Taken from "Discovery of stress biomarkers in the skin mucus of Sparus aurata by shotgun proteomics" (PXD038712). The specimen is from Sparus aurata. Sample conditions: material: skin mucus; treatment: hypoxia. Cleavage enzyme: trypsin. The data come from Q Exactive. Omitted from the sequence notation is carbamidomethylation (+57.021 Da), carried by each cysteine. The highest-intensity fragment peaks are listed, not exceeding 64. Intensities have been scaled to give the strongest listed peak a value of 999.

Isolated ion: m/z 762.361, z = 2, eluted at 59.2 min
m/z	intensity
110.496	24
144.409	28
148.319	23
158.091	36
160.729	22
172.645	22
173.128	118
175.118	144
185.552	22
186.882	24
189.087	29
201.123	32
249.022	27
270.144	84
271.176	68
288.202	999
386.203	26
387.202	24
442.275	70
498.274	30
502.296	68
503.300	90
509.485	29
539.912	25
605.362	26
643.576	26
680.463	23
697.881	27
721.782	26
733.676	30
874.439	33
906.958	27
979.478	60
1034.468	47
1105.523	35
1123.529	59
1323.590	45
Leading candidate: SISTTCIPNYPDR
Probability: 90%
Modified residues: only the fixed ones | Bond coverage: 5 of 12 | From protein: Phosducin-like protein 3 (PDCL3, A0A671W6V5) | Order taken from the database: S1-I2, S3-T5, I7-Y10, P11-D12
Fragment matches:
175.118,y(1)
387.202,y(3)
874.439,y(7)
1034.468,y(8)
1323.590,y(11)
201.123,b(2)
158.091,y(1)-NH3
270.144,b(3)-H2O
173.128,a(2)